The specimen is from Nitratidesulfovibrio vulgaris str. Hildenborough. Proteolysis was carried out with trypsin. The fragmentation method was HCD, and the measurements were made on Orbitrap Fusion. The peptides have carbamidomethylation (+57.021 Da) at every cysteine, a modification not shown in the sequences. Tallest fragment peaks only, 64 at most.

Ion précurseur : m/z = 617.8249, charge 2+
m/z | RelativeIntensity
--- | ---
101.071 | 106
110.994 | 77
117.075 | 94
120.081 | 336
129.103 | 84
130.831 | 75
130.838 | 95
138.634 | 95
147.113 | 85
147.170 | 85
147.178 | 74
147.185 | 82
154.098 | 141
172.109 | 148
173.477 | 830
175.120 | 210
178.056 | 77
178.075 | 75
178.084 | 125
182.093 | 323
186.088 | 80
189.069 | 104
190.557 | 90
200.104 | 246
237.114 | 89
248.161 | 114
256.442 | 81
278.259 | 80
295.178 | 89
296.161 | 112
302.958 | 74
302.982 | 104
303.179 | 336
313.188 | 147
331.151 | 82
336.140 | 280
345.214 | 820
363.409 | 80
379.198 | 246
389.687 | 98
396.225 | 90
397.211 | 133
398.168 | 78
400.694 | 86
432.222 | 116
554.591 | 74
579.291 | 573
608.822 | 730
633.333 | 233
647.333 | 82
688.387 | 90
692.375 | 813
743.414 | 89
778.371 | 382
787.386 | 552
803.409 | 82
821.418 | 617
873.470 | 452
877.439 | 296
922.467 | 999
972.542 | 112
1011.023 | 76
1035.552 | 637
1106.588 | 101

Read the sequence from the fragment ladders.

Neutral precursor mass: 1233.635 Da, from m/z 617.8249 at charge 2+.

y series from the C-terminal end, starting value H2O + H+ (19.018):
y1 175.120: +156.102 = R
y2 303.179: +128.059 = Q
y3 432.222: +129.043 = E
y4 579.291: +147.069 = F
y5 692.375: +113.084 = L/I
y6 821.418: +129.043 = E
y7 922.467: +101.049 = T
y8 1035.552: +113.085 = L/I
y9 1106.588: +71.036 = A
The whole peptide (MH+) lies 128.05 above the last y ion, matching Q

b series (read from the N-terminus; start 1.007, a proton):
b2 200.104: +199.097 = perhaps A + Q (order unknown)
b3 313.188: +113.084 = L/I

The match is QALTELFEQR (calculated mass 1233.635 Da). The masses do not tell L from I, so that choice is not read from the ladders.

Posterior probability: 99%
Peak labels: a1+ = 101.07, imm(F) = 120.08, a2+ = 172.11, y1+ = 175.12, b2-H2O+ = 182.09, b2+ = 200.10, b3-H2O+ = 295.18, b3-NH3+ = 296.16, y2+ = 303.18, b3+ = 313.19, b4-H2O+ = 396.23, b4-NH3+ = 397.21, y3+ = 432.22, y4+ = 579.29, precursor-H2O++ = 608.82, y5+ = 692.38, y6-H2O+ = 803.41, y6+ = 821.42, y7+ = 922.47, y8+ = 1035.55, y9+ = 1106.59
Likely interfering peptide: MPHVQGQVVGGATEIPTK, 3+, precursor 616.99. Ions: y1+ = 147.11, y2+ = 248.16, y3+ = 345.21, y6+ = 688.39, b7+ = 778.37, y9+ = 873.47, b8+ = 877.44, y10+ = 972.54